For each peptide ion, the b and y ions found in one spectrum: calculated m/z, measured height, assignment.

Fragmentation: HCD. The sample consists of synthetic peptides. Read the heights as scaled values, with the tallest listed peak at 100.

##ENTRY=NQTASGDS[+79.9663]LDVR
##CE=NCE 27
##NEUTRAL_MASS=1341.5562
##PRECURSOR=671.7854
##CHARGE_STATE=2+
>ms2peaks
175.119:23 "y_1"
243.109:100 "b_2"
274.187:49 "y_2"
344.156:22 "b_3"
389.214:10 "y_3"
415.194:8 "b_4"
464.692:5 "y_8++"
502.226:8 "b_5"
550.735:4 "y_10++"
669.297:14 "y_5"
841.345:31 "y_7"
928.377:71 "y_8"
999.414:57 "y_9"
1100.462:88 "y_10"

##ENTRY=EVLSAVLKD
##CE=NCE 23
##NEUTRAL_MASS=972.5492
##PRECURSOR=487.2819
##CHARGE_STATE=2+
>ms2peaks
229.118:54 "b_2"
342.202:8 "b_3"
373.226:19 "y_7++"
375.224:32 "y_3"
474.292:27 "y_4"
545.329:32 "y_5"
632.361:100 "y_6"
745.445:73 "y_7"

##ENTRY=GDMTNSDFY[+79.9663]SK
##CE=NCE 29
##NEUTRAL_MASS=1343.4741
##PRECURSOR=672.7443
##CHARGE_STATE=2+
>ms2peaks
147.113:22 "y_1"
173.056:4 "b_2"
234.145:23 "y_2"
304.096:22 "b_3"
405.144:22 "b_4"
477.174:36 "y_3"
521.200:5 "y_8++"
586.720:6 "y_9++"
624.243:57 "y_4"
739.270:41 "y_5"
826.302:89 "y_6"
940.345:100 "y_7"
1041.392:84 "y_8"

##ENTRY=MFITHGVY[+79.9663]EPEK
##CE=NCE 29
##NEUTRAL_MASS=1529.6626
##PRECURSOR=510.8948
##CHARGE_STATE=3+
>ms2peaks
147.113:18 "y_1"
279.116:12 "b_2"
373.208:16 "y_3"
502.251:2 "y_4"
519.718:65 "y_8++"
570.242:48 "y_9++"
626.784:66 "y_10++"
700.318:100 "y_11++"
745.280:12 "y_5"
844.349:8 "y_6"
901.370:44 "y_7"
1038.429:9 "y_8"
1139.477:7 "y_9"

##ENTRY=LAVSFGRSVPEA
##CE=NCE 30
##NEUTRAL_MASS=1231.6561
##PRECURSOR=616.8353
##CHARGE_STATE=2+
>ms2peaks
185.128:57 "b_2"
219.098:4 "y_2"
284.197:10 "b_3"
316.150:100 "y_3"
371.229:8 "b_4"
560.293:3 "y_11++"
715.373:23 "y_7"
818.452:11 "b_8"
862.442:24 "y_8"
917.520:80 "b_9"
949.474:75 "y_9"
1048.542:33 "y_10"
1119.579:10 "y_11"

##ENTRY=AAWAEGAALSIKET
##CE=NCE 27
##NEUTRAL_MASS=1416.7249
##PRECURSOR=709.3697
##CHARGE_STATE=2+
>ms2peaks
120.066:9 "y_1"
143.081:14 "b_2"
249.108:11 "y_2"
329.161:100 "b_3"
377.203:89 "y_3"
400.198:58 "b_4"
490.287:23 "y_4"
529.241:28 "b_5"
577.319:62 "y_5"
586.262:18 "b_6"
638.333:40 "y_12++"
649.841:9 "b_13++"
657.299:28 "b_7"
690.403:32 "y_6"
728.336:34 "b_8"
761.440:43 "y_7"
832.477:22 "y_8"
841.420:23 "b_9"
889.499:89 "y_9"
928.452:6 "b_10"
1018.542:86 "y_10"
1041.536:3 "b_11"
1089.579:86 "y_11"
1275.658:12 "y_12"
1298.674:6 "b_13"

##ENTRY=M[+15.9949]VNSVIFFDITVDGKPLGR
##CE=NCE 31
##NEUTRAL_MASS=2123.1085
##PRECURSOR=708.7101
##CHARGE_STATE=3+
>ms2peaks
175.119:19 "y_1"
232.140:7 "y_2"
247.111:81 "b_2"
345.224:4 "y_3"
361.154:43 "b_3"
371.714:7 "y_7++"
421.248:6 "y_8++"
442.277:80 "y_4"
448.186:17 "b_4"
471.772:17 "y_9++"
528.314:19 "y_10++"
547.254:11 "b_5"
570.372:9 "y_5"
585.828:20 "y_11++"
627.394:76 "y_6"
659.362:56 "y_12++"
732.896:80 "y_13++"
742.421:74 "y_7"
789.438:100 "y_14++"
807.407:7 "b_7"
838.972:24 "y_15++"
841.489:46 "y_8"
882.488:26 "y_16++"
890.453:6 "b_16++"
939.510:50 "y_17++"
942.537:100 "y_9"
954.475:6 "b_8"
1055.621:30 "y_10"
1069.502:6 "b_9"
1170.648:41 "y_11"
1317.716:41 "y_12"
1464.785:31 "y_13"
1577.869:9 "y_14"